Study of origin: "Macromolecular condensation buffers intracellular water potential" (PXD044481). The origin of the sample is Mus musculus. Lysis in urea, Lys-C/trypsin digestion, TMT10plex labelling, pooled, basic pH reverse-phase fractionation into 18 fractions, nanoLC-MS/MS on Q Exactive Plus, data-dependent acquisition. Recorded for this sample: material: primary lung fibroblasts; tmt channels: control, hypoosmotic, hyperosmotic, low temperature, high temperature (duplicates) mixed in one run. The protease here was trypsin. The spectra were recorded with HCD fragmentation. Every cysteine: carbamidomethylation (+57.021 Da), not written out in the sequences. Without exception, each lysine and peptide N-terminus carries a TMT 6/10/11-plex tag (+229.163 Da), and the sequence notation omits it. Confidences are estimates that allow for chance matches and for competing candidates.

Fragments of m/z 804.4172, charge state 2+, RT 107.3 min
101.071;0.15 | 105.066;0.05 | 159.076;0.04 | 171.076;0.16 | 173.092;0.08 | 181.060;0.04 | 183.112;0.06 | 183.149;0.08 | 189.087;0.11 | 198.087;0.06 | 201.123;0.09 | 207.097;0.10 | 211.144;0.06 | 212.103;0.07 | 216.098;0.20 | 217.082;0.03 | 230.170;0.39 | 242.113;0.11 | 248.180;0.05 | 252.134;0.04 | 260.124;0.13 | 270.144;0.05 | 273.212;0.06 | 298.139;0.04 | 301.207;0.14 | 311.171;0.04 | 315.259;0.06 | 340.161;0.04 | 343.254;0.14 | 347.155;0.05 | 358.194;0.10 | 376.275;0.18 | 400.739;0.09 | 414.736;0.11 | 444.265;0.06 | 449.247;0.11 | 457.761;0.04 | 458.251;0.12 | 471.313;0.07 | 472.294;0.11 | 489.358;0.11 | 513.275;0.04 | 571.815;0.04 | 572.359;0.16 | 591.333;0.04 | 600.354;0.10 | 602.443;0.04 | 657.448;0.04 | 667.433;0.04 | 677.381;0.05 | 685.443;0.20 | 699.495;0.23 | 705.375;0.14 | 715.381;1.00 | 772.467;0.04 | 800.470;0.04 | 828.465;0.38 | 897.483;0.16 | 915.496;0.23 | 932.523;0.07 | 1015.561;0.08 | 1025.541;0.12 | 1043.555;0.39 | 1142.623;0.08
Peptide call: LEQDISQVTSATS 0.99
Modified residues: only the fixed ones; Molecular formula: C64[13C]4H115N16[15N]O27; Theoretical neutral mass: 1606.8253 Da; Share of listed intensity explained: 60%; Backbone bonds with an ion: 9 of 12; Protein's organism: Mus musculus; Neutral mass: 1606.820 Da
Annotation: 101.071 (imm Q), 159.076 (internal SA), 173.092 (internal AT), 183.112 (internal IS-H2O), 189.087 (y2-H2O), 198.087 (internal SQ-H2O), 201.123 (internal IS), 207.097 (y2), 216.098 (internal SQ), 230.170 (tag ion), 260.124 (y3-H2O), 315.259 (a1), 343.254 (b1), 347.155 (y4-H2O), 472.294 (b2), 572.359 (a3), 600.354 (b3), 715.381 (b4), 800.470 (a5), 828.465 (b5), 897.483 (b6-H2O), 915.496 (b6), 1015.561 (a7), 1025.541 (b7-H2O), 1043.555 (b7), 1142.623 (b8)